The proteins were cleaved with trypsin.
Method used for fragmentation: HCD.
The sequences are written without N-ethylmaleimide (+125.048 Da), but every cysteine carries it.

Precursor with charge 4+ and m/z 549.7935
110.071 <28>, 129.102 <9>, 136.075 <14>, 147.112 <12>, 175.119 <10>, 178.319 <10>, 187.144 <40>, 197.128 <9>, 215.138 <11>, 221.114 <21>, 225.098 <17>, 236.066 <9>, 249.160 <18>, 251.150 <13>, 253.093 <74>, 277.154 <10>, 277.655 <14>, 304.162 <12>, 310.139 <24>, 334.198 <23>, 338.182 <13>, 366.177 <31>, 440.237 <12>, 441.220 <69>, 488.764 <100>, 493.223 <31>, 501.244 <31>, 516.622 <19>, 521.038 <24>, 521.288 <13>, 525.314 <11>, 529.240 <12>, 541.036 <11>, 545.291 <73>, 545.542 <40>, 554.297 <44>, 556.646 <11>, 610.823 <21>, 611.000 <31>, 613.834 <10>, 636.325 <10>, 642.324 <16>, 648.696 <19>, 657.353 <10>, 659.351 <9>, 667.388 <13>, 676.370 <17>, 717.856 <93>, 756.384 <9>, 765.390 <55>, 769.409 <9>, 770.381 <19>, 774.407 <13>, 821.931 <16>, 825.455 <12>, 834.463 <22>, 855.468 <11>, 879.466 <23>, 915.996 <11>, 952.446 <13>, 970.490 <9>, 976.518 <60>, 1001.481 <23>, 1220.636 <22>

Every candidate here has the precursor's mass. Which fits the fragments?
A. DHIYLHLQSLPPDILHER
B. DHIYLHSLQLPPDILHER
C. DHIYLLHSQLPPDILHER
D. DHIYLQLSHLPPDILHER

D
Matched b and y ions stand at 26 for A, 26 for B, 26 for C and 29 for D.

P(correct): 99%
Peak annotations:
ion	m/z
Imm-H	110.071
Imm-Y	136.075
y1	175.119
y3 2+	221.114
a2	225.098
int IY-CO	249.160
int HI	251.150
b2	253.093
int IY	277.154
y4 2+	277.655
y2	304.162
int PPD	310.139
y5 2+	334.198
a3	338.182
b3	366.177
y7 2+	440.237
y3	441.220
y8 2+	488.764
a4	501.244
y17 4+	521.038
y17 4+ M+1	521.288
b4	529.240
parent-H2O 4+	545.291
parent-NH3 4+	545.542
y14 3+	556.646
b10 2+	610.823
y15 3+	611.000
y10 2+	613.834
b5	642.324
y16 3+	648.696
y11 2+	657.353
b11 2+	659.351
y5	667.388
b13-H2O 2+	756.384
b13 2+	765.390
y13-NH3 2+	769.409
b6	770.381
b14 2+	821.931
y14-H2O 2+	825.455
y14 2+	834.463
y7	879.466
y15 2+	915.996
b8	970.490
y8	976.518
b10	1220.636